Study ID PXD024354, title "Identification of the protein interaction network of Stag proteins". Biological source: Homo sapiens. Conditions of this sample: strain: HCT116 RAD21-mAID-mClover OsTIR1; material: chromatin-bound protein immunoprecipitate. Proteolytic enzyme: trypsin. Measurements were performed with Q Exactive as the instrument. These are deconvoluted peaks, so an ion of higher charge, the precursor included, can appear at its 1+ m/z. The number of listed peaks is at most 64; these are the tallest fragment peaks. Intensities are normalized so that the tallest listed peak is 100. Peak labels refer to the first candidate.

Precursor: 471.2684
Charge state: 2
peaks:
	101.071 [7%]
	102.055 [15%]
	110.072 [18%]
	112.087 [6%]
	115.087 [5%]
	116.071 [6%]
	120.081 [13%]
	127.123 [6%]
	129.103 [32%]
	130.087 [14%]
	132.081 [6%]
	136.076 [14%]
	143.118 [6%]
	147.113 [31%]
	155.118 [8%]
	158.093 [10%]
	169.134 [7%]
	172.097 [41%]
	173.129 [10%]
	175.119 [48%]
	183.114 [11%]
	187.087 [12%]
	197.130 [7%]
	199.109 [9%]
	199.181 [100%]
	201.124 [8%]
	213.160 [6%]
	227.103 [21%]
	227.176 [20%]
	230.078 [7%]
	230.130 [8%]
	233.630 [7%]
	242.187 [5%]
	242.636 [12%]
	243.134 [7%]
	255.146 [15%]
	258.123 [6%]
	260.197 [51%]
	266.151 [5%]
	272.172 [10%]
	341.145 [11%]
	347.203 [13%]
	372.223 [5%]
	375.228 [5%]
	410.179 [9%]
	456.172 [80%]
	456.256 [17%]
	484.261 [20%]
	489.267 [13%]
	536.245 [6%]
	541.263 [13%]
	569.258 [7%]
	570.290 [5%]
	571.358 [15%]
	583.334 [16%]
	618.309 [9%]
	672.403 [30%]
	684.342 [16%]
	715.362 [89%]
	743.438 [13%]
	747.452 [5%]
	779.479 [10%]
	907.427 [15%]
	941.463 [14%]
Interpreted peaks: 147.113 y1 +K, 260.197 y2 +I, 375.228 y3 +D, 489.267 y4 +N, 618.309 y5 +E, 715.362 y6 +P, 227.176 b2 +II, 129.103 y1-H2O, 130.087 y1-NH3, 242.187 y2-H2O, 199.181 a2, 341.145 internal PEN, 456.172 internal PEND, 569.258 internal PENDI, 102.055 imm. E
Best match: IIPENDIK
Probability: 0.99
Modifications: none
Mass error: -0.7 ppm
Matched intensity: 45%
Cleavages seen: 6 of 7
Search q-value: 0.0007
Source protein: Nucleosome-remodeling factor subunit BPTF (BPTF, Q12830)
Protein positions: 1572-1579
Organism: Homo sapiens